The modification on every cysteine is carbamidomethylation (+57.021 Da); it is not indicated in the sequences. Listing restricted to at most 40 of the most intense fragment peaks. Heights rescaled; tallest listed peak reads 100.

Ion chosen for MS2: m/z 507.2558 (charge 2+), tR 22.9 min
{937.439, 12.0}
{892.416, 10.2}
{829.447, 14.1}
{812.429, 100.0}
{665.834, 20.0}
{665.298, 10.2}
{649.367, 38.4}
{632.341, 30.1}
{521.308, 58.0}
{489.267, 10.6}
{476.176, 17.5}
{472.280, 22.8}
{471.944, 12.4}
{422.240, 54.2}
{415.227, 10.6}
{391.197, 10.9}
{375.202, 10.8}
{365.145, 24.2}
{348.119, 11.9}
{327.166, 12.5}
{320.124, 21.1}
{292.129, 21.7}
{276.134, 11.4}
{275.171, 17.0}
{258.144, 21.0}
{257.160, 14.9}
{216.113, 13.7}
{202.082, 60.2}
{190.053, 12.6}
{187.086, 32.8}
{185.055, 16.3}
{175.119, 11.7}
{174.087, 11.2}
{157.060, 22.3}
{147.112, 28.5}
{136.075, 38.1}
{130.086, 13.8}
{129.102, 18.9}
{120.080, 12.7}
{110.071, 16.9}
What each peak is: y1 (147.112); y2 (275.171); y3 (422.240); y4 (521.308); y5 (649.367); y6 (812.429); b2 (202.082); b3 (365.145); y1-H2O (129.102); y1-NH3 (130.086); y2-H2O (257.160); y2-NH3 (258.144); y5-NH3 (632.341); b2-NH3 (185.055); b3-NH3 (348.119); b4-NH3 (476.176); a2 (174.087); int(FQ) (276.134); int(YQ) (292.129); int(QVF) (375.202); int(YQV) (391.197); Imm-F (120.080); Imm-Y (136.075)
Candidate peptides: {"SNYQVFQK": "99%"}
Elemental formula: C46H68N12O14
Precursor mass error: -0.7 ppm
Bonds covered: 6 of 7
Measured neutral mass: 1012.497 Da
Order not shown by the fragments: S1-N2

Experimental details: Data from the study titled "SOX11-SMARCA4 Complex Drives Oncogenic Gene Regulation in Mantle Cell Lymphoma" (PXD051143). Material from Homo sapiens was analysed. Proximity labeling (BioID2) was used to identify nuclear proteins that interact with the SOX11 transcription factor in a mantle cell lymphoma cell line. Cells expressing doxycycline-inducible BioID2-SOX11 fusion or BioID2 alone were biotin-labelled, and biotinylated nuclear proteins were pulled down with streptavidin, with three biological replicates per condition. The sample: strain: JVM2; material: nuclear protein extract; genotype: BioID2-SOX11 fusion; treatment: doxycycline 0.1 ug/mL and biotin 50 uM; time: 24 h; extract: streptavidin pull-down of biotinylated proteins. Proteins were digested with trypsin. Fragment spectra were generated by HCD and measured on Orbitrap Fusion Lumos.